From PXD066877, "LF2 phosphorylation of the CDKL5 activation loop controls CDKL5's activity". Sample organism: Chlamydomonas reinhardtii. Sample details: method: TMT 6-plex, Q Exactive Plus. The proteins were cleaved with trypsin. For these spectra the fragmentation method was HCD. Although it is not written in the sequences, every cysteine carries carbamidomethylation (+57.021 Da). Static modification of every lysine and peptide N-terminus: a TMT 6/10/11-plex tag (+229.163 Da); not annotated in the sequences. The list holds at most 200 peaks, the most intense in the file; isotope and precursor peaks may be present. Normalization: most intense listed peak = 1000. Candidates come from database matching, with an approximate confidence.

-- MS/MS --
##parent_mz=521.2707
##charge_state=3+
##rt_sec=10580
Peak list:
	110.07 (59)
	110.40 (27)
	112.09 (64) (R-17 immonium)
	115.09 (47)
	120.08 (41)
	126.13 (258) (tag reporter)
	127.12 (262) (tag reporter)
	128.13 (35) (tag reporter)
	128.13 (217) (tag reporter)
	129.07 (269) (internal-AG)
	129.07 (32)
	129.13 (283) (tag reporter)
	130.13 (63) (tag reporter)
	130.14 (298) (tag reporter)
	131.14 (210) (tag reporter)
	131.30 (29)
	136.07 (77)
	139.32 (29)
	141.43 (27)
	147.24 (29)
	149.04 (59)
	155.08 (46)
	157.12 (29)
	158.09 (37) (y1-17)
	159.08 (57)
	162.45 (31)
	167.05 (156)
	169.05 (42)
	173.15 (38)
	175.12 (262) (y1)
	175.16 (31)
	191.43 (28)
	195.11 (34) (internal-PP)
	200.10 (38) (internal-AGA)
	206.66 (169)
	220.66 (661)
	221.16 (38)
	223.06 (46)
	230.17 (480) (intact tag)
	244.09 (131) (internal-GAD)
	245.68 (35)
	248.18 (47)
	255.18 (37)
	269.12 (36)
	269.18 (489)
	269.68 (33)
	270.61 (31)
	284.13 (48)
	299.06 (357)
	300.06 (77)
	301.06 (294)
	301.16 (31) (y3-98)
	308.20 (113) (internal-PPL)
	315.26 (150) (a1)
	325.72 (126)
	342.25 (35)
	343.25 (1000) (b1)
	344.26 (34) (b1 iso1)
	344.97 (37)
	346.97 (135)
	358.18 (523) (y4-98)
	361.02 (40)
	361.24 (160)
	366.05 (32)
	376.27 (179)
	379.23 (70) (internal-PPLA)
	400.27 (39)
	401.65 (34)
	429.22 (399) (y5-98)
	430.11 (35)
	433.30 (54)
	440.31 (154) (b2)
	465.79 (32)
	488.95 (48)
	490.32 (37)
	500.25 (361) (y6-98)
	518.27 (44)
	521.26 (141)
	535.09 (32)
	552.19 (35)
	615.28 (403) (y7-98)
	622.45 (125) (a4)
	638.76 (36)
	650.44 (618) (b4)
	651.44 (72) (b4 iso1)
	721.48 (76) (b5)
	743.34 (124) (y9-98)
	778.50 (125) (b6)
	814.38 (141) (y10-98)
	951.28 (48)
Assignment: LPPLAGADAAGGS(+79.97)R, high
Mods: phosphorylation on S13 | Molecular formula: C61[13C]4H110N18[15N]O23P | Matched intensity: 61% | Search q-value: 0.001 | Neutral mass: 1560.790 Da | Order not shown by the fragments: P3-L4, A7-S13